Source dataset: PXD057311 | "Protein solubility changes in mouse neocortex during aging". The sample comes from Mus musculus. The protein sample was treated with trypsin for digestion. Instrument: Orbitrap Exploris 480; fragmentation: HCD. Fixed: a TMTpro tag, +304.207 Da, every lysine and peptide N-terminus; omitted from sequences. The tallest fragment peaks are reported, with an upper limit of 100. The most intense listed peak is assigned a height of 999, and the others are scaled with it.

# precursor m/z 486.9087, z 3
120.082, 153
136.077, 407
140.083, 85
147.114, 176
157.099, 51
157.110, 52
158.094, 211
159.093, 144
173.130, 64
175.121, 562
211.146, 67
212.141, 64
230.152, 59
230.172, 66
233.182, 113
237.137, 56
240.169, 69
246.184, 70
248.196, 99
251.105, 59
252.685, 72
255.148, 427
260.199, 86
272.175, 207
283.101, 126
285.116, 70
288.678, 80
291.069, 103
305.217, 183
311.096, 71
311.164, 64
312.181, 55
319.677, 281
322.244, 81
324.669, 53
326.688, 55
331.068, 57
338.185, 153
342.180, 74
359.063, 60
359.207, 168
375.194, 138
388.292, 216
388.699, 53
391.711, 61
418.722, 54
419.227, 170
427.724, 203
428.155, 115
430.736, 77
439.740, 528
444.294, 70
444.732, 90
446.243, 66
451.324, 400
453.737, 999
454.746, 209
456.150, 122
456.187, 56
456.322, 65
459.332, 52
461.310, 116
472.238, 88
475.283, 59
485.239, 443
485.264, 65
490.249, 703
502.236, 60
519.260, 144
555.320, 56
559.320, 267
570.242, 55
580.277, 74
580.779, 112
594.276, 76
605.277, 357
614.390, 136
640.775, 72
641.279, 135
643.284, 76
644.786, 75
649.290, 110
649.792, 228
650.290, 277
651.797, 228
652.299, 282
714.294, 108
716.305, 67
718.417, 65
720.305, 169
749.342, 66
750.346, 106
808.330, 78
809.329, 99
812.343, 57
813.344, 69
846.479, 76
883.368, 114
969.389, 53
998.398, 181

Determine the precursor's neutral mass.
1457.704 Da, obtained as 3 × (m/z − 1.00728).

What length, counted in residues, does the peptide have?
It has 9 residues.

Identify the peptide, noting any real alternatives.
RDYDDMSPR
Match probability: 0.99

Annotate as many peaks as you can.
y1 = 175.121; y2 = 272.175; y3 = 359.207; y4 = 490.249; y5 = 605.277; y6 = 720.305; y7 = 883.368; y8 = 998.398; b2++ = 288.678; b4++ = 427.724; b5++ = 485.239; b7++ = 594.276; y1-H2O = 157.110; y1-NH3 = 158.094; y2-NH3 = 255.148; y3-NH3 = 342.180; y4-H2O = 472.238; b2-NH3 = 559.320; b4-H2O++ = 418.722; Y immonium = 136.077; whole tag = 305.217

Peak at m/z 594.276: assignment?
The peak at m/z 594.276 is assigned to b7++, which represents the first 7 residues (RDYDDMS), charge 2+.